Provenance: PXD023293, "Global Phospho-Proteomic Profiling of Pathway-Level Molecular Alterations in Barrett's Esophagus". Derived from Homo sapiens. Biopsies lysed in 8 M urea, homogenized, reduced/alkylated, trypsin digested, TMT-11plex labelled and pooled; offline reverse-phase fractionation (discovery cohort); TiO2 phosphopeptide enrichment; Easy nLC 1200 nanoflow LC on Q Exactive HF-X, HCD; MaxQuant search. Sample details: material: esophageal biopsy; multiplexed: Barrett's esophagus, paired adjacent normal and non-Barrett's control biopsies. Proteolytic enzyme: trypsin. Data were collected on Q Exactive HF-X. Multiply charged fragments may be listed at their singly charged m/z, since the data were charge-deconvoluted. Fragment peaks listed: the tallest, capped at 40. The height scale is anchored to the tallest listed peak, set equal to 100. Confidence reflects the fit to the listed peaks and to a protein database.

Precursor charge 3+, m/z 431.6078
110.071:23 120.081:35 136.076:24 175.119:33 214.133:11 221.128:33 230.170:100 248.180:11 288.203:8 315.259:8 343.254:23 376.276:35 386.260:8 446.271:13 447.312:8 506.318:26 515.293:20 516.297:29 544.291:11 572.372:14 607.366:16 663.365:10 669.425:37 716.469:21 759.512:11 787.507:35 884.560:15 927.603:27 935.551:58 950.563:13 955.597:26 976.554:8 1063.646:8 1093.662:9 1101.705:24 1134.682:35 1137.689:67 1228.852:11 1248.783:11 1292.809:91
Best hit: [TMT6plex]-IYTPGRK[TMT6plex] - probable, 95%
PTMs: a TMT 6/10/11-plex tag on the N-terminus and a TMT 6/10/11-plex tag on K7
Theoretical neutral mass: 1291.8018 Da
Protein's organism: Homo sapiens
Residues the ladder does not order: P4-R6
Peaks accounted for:
- imm(Y), 136.076
- intact tag, 230.170
- a1, 315.259
- b1, 343.254
- y1, 376.276
- b2, 506.318
- y3-NH3, 572.372
- b3, 607.366
- y4-NH3, 669.425
- y6, 950.563
- precursor, 1292.809